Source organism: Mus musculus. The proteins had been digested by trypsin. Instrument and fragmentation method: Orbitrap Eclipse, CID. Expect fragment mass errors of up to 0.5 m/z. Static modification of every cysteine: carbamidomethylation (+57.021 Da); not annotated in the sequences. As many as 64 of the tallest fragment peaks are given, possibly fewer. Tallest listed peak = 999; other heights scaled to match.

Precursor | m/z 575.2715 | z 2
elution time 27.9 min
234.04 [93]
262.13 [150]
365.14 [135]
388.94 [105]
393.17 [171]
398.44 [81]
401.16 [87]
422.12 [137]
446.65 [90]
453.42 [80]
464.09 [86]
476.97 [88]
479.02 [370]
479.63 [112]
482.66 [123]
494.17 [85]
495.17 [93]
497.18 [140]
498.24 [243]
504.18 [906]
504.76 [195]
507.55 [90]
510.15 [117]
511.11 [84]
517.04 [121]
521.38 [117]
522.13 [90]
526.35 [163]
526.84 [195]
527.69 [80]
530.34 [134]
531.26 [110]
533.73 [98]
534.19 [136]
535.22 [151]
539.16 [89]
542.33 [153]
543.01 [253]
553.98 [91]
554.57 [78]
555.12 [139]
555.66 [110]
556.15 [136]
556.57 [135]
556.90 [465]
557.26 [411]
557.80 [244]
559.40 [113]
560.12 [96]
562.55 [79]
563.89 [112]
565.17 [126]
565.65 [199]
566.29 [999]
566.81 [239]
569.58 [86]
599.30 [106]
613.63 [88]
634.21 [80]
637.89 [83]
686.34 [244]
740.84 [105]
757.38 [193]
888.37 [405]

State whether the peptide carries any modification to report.
No reportable modification.

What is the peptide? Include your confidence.
NFMASTPEPR
ID confidence: 0.99

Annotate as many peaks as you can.
a2 at 234.04, b2 at 262.13, a3 at 365.14, b3 at 393.17, y3 at 401.16, b4 at 464.09, y4 at 498.24, b5-NH3 at 534.19, precursor-H2O(2+) at 566.29, y5 at 599.30, y6 at 686.34, y7 at 757.38, y8 at 888.37

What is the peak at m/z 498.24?
m/z 498.24 = y4; the last 4 residues (PEPR), charge 1+.